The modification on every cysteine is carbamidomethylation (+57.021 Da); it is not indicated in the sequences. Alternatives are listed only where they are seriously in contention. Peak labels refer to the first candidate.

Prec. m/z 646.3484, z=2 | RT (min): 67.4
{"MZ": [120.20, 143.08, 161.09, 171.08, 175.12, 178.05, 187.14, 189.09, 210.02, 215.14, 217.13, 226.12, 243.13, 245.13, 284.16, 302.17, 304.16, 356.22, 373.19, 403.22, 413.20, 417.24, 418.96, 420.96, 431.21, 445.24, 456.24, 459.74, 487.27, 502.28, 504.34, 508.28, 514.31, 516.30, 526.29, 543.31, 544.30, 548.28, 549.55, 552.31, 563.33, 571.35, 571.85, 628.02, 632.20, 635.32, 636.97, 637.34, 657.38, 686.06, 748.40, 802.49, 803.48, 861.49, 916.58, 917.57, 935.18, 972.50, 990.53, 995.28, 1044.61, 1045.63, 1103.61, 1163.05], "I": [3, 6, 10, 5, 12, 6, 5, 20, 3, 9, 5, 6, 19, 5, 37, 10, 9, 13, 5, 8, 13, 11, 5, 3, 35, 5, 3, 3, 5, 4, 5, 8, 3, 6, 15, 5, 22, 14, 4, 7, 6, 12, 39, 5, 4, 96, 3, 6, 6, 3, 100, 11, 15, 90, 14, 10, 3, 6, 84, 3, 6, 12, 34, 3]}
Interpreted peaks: 175.12 y1 +R, 304.16 y2 +E, 417.24 y3 +I, 548.28 y4 +M, 635.32 y5 +S, 748.40 y6 +L, 861.49 y7 +L, 990.53 y8 +E, 1103.61 y9 +L, 552.31 y9²⁺, 189.09 b2 +ST, 302.17 b3 +L, 431.21 b4 +E, 544.30 b5 +L, 657.38 b6 +L, 171.08 b2-H2O, 284.16 b3-H2O, 413.20 b4-H2O, 526.29 b5-H2O, 161.09 a2, 403.22 a4, 516.30 a5, 637.34 precursor-H2O²⁺, 187.14 int. TL-CO, 215.14 int. TL, 243.13 int. LE, 356.22 int. LEL, 445.24 int. LLSM
Peptide: STLELLSMIER (prob. 99%)
Modifications: none; Molecular formula: C55H98N14O19S; Explained intensity: 74%; Bond coverage: 9 of 10; Source protein: Eukaryotic translation initiation factor 3 subunit F (eif3f, O43060); Protein positions: 219-229; Species: Schizosaccharomyces pombe; Precursor neutral mass: 1290.682 Da; Order not shown by the fragments: S1-T2

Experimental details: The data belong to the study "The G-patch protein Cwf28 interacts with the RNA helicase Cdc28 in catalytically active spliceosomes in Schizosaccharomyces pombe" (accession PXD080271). Sample from Schizosaccharomyces pombe. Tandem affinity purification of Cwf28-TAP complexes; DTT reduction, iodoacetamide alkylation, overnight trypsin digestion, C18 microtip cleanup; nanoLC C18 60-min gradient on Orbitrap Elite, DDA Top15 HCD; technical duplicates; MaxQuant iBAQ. The digesting enzyme was trypsin. Recorded with HCD fragmentation (instrument: LTQ Orbitrap Elite).